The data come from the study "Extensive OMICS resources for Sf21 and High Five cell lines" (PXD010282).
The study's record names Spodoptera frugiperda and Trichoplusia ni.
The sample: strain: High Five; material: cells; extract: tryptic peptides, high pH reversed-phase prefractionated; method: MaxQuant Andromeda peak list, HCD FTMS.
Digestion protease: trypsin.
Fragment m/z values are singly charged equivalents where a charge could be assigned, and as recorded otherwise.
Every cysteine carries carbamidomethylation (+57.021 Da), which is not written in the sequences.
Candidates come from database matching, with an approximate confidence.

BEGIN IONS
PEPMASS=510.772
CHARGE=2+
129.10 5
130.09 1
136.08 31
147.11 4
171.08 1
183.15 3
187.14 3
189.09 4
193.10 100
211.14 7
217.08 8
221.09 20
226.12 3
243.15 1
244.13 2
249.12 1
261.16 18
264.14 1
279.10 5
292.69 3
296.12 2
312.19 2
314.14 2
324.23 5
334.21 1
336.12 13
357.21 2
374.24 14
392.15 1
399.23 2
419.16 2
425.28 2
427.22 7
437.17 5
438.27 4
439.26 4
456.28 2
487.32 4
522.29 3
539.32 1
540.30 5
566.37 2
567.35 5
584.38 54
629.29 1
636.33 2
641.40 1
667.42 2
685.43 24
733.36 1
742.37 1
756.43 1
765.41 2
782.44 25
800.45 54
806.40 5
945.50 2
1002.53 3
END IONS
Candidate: GYDTPLLNK (prob. 0.60); or GYDTPILNK (prob. 0.40)
Annotation (first sequence): y1 (147.11) | y2 (261.16) | y3 (374.24) | y4 (487.32) | y5 (584.38) | y5(2+) (292.69) | y6 (685.43) | y7 (800.45) | b2 (221.09) | b3 (336.12) | b4 (437.17) | y1-H2O (129.10) | y1-NH3 (130.09) | y2-H2O (243.15) | y2-NH3 (244.13) | y3-NH3 (357.21) | y5-NH3 (567.35) | y6-H2O (667.42) | y6-H2O(2+) (334.21) | y7-H2O (782.44) | y8-H2O (945.50) | b4-H2O (419.16) | b6-H2O (629.29) | b7-H2O (742.37) | a2 (193.10) | int PL-CO (183.15) | int DT-CO (189.09) | int PL (211.14) | int DT (217.08) | int YD (279.10) | int DTP-H2O (296.12) | int TPL (312.19) | int DTP (314.14) | int PLL (324.23) | int TPLL (425.28) | int DTPL (427.22) | int PLLN (438.27) | Imm-Y (136.08)